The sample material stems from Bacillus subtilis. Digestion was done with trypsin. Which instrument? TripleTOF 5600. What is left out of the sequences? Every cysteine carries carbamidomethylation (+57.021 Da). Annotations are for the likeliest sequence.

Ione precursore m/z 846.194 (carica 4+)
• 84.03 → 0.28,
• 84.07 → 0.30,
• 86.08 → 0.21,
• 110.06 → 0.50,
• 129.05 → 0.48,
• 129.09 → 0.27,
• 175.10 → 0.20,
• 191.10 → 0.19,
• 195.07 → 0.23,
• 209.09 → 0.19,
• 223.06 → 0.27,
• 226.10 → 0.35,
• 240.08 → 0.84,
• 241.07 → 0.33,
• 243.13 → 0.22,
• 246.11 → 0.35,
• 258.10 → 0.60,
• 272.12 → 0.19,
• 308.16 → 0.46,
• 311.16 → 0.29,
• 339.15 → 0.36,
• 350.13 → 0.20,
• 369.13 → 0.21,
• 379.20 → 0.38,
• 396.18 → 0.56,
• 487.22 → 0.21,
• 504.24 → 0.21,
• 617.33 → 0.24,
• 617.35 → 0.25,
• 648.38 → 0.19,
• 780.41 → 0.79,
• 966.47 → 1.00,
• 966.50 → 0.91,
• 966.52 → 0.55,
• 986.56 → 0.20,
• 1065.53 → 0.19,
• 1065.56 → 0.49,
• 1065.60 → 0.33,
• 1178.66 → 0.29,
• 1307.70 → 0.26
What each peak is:
ion	m/z
y4+	504.24
y5+	617.33
y6+	780.41
y8+	966.47
y9+	1065.53
y4-NH3+	487.22
b10-H2O+	986.56
What it could be:
1. EQVGVIHGIAHCIAFANKEELVGEYLNTNR - 0.60
Neutral mass: 3380.747 Da